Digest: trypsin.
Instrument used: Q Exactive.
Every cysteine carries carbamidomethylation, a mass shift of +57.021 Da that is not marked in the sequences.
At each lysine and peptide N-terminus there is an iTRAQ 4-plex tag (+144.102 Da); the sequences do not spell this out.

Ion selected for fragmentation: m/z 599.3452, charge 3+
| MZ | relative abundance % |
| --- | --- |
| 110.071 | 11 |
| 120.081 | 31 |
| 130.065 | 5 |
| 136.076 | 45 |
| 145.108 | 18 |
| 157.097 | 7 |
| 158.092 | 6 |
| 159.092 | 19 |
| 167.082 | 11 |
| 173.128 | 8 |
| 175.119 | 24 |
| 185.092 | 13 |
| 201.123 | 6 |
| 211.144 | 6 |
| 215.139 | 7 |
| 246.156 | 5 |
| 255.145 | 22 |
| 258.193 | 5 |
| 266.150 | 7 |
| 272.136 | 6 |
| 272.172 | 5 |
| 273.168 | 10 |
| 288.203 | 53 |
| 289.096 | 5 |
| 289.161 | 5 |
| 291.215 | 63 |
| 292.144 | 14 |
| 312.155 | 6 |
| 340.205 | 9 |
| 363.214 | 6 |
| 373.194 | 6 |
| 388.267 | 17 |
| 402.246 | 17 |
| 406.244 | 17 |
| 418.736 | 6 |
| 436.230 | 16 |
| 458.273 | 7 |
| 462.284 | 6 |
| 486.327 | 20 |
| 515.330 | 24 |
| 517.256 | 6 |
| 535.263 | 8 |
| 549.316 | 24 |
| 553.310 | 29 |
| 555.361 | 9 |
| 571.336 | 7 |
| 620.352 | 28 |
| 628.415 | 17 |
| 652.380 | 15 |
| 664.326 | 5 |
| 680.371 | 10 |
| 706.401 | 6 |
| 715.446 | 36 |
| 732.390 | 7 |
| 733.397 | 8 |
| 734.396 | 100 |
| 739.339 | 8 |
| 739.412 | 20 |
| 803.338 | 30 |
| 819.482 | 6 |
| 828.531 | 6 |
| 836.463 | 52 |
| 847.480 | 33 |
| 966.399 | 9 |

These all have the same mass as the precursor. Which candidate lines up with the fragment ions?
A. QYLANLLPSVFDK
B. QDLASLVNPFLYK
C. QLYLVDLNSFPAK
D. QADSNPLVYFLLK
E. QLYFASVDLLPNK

The peptide is QYLANLLPSVFDK (A). The b and y ions that match come to 13 for A, 3 for B, 3 for C, 2 for D and 3 for E.

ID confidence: 99%
Fragment annotation:
120.081  imm. F
136.076  imm. Y
145.108  cleaved tag
157.097  internal-PS-CO
167.082  internal-PS-H2O
185.092  internal-PS
211.144  internal-LP
273.168  b1+
291.215  y1+
406.244  y2+
418.736  y6++
436.230  b2+
549.316  b3+
553.310  y3+
620.352  b4+
652.380  y4+
706.401  a5+
734.396  b5+
739.412  y5+
819.482  a6+
836.463  y6+
847.480  b6+